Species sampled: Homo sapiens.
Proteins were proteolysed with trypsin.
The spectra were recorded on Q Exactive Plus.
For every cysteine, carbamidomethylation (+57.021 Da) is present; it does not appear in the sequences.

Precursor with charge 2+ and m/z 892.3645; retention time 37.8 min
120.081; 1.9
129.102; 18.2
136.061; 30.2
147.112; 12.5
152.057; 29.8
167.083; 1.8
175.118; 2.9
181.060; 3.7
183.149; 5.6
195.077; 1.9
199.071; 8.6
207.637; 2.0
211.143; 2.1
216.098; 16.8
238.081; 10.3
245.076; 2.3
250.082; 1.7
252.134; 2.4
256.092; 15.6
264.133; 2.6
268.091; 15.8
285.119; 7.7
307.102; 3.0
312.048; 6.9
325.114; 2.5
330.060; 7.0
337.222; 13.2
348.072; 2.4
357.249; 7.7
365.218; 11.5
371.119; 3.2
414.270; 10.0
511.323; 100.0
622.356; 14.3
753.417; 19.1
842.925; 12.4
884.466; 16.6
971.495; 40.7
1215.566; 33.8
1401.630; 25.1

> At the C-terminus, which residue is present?
K, lysine.

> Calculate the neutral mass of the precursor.
1782.714 Da; that is (m/z − 1.00728) times 2.

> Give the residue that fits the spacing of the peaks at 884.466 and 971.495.
Spacing 87.029 -> serine (S), residue mass 87.032.

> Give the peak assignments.
147.112 -> y1; 357.249 -> y3; 414.270 -> y4; 511.323 -> y5; 753.417 -> y7; 884.466 -> y8; 971.495 -> y9; 1215.566 -> y11; 1401.630 -> y13; 216.098 -> b2; 129.102 -> y1-H2O; 622.356 -> y6-NH3; 199.071 -> b2-NH3; 285.119 -> b3-H3PO4; 183.149 -> int. PI-CO; 211.143 -> int. PI; 245.076 -> int. ED; 252.134 -> int. PGP; 365.218 -> int. PGPI

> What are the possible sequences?
SQS[Phospho]GEDESMNQPGPIK - 0.99

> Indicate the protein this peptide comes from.
Peroxisomal ATPase PEX1 (PEX1, O43933), residues 1209 to 1224.

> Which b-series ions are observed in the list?
b2.

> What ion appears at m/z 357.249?
Assignment for m/z 357.249: y3, i.e. the last 3 residues (PIK), charge 1+.